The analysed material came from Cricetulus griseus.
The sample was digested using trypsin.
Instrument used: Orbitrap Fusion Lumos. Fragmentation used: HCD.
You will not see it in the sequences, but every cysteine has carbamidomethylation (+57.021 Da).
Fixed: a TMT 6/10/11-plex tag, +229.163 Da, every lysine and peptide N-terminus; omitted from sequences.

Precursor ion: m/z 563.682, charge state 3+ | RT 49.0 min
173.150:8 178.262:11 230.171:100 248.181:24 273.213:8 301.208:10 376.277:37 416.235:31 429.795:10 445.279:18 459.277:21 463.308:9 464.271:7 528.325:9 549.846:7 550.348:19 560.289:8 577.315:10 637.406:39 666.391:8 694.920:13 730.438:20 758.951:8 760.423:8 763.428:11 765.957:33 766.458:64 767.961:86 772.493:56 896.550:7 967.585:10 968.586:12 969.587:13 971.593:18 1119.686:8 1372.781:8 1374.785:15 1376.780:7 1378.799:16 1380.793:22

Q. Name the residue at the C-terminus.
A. K (lysine).

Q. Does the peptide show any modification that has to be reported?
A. No, there is none to report.

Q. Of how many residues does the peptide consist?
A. It has 9 residues.

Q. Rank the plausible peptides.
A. ADGSKPIWK 0.99

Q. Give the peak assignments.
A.
230.171 intact tag
273.213 a1
301.208 b1
376.277 y1
416.235 b2
459.277 b5(2+)
560.289 b4
637.406 y7(2+)
694.920 y8(2+)
772.493 y4